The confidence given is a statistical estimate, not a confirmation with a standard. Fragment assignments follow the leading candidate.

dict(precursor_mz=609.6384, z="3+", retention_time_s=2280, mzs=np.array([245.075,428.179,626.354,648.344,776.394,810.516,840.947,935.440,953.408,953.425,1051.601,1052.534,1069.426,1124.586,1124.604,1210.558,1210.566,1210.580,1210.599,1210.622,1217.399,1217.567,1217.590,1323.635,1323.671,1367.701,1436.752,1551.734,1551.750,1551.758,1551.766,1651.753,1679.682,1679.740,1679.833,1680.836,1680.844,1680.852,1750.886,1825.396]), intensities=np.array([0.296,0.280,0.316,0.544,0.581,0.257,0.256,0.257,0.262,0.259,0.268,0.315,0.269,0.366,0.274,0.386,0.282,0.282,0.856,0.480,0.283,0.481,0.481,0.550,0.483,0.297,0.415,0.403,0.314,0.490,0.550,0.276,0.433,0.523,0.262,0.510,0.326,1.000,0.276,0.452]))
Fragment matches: 428.179: b(5) | 1210.580: b(12) | 1323.671: b(13) +I | 1436.752: b(14) +L | 1551.766: b(15) +D | 776.394: b(15)²⁺ | 1680.836: b(16) +E
Matches:
  SPGDAGEQAIRQILDEAG, probability 90%
Bond coverage: 6 of 17; Species: Homo sapiens

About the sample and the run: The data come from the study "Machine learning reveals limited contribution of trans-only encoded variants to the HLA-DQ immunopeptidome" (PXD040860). The sample was obtained from Homo sapiens. No protease was added before measurement. The measurements were made on TripleTOF 5600.